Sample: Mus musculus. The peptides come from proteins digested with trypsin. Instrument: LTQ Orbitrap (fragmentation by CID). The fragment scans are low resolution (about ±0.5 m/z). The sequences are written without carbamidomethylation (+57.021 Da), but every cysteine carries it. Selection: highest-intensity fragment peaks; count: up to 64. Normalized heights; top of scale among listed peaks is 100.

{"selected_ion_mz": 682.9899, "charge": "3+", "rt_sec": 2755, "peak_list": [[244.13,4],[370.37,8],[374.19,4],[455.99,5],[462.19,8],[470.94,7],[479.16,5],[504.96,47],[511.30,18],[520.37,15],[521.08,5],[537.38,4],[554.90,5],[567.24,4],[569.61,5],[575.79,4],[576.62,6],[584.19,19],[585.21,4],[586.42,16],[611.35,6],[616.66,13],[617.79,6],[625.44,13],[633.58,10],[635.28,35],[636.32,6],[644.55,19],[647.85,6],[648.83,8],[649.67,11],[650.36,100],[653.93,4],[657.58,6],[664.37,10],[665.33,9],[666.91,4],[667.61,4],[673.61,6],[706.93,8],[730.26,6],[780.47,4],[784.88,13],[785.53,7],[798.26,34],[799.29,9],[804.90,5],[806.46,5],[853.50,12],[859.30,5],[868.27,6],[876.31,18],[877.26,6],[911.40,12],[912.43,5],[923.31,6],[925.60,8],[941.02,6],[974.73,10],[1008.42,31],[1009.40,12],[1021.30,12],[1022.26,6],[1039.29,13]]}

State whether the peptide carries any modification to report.
Yes, it bears phosphorylation on S4 and phosphorylation on T15.

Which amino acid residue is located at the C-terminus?
Lysine, i.e. K.

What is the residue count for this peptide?
Length: 17 residues.

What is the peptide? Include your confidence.
1. VPDS(ph)PATKYPIYPLT(ph)PK 98%

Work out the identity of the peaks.
y2 (244.13); b4 (479.16); y8++ (504.96); b9-H2O++ (511.30); b9++ (520.37); y9++ (586.42); b11-NH3++ or b11-H2O++ (616.66); b11++ (625.44); y5 (635.28); y5 isotope (636.32); b7-H2O (730.26); y13++ (784.88); y6 (798.26); y6 isotope (799.29); b15-H3PO4++ (853.50); y14++ (868.27); b8 (876.31); b8 isotope (877.26); y7 (911.40); y7 isotope (912.43); y16-H3PO4++ or y15++ (925.60); y16++ (974.73); y8 (1008.42); y8 isotope (1009.40); b9 (1039.29)

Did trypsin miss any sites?
1, namely after K8.

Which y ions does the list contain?
y2, y5, y6, y7, y8, y9, y13, y14 and y16.

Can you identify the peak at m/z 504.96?
What appears at m/z 504.96 is y8++, namely the last 8 residues (PIYPLTPK), charge 2+.